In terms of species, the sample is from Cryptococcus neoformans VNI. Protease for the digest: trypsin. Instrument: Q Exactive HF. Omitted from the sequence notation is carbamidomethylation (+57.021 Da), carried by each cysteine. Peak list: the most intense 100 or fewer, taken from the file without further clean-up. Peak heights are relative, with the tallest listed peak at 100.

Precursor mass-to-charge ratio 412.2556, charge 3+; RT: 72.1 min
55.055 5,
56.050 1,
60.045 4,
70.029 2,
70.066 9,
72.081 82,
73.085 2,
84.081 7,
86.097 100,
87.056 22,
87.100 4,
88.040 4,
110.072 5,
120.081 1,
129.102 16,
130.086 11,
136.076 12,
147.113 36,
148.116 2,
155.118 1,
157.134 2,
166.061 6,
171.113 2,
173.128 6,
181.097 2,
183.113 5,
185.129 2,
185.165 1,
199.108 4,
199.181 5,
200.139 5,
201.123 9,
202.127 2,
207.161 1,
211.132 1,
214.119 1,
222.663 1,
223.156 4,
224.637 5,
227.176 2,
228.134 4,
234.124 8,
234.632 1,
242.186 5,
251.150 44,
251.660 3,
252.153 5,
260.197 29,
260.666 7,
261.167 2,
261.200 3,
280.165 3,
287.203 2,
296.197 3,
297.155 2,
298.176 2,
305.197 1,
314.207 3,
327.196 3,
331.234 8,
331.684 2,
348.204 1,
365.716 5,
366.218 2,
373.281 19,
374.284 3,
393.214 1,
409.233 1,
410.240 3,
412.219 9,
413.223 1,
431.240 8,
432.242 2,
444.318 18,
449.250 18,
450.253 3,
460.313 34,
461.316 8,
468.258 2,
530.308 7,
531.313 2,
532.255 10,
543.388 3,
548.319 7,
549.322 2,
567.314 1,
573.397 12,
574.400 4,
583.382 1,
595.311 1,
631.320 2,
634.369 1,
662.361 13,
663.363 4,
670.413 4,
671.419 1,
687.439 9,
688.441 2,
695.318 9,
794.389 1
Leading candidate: LHPTVNLSILK
Confidence: 99%
Molecular formula: C57H99N15O15; Mass error: +0.4 ppm; Matched intensity: 81%; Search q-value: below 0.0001; Stretches of unproven order: L1-H2
Peak identities:
imm(S): 60.045
imm(P): 70.066
imm(V): 72.081
imm(V) isotope: 73.085
imm(K-NH3): 84.081
imm(L/I): 86.097
imm(N): 87.056
imm(L/I) isotope: 87.100
imm(H): 110.072
y1-H2O: 129.102
y1-NH3: 130.086
y1: 147.113
y1 isotope: 148.116
int. PT-CO: 171.113
int. TV-CO: 173.128
int. PT-H2O: 181.097
int. TV-H2O: 183.113
int. PT: 199.108
int. IL-CO: 199.181
int. NL-CO: 200.139
int. TV: 201.123
int. TV isotope: 202.127
int. VN: 214.119
a2: 223.156
int. IL: 227.176
int. NL: 228.134
y2-H2O: 242.186
b2: 251.150
b2 isotope: 252.153
y2: 260.197
y2 isotope: 261.200
int. PTV-H2O: 280.165
y5++: 287.203
int. LSI-H2O: 296.197
int. PTV: 298.176
int. LSI: 314.207
b6++: 331.684
b3: 348.204
y3: 373.281
y3 isotope: 374.284
int. PTVN: 412.219
int. PTVN isotope: 413.223
b4-H2O: 431.240
b4-H2O isotope: 432.242
b4: 449.250
b4 isotope: 450.253
y4: 460.313
y4 isotope: 461.316
b5-H2O: 530.308
b5-H2O isotope: 531.313
b5: 548.319
b5 isotope: 549.322
y5: 573.397
y5 isotope: 574.400
a6: 634.369
b6: 662.361
b6 isotope: 663.363
y6-NH3: 670.413
y6-NH3 isotope: 671.419
y6: 687.439
y6 isotope: 688.441
Likely also present: M(+15.99)RLDYVLALK (3+, m/z 413.24): y3 331.234, y4 444.318, b4 532.255, y5 543.388, b5 695.318, b6 794.389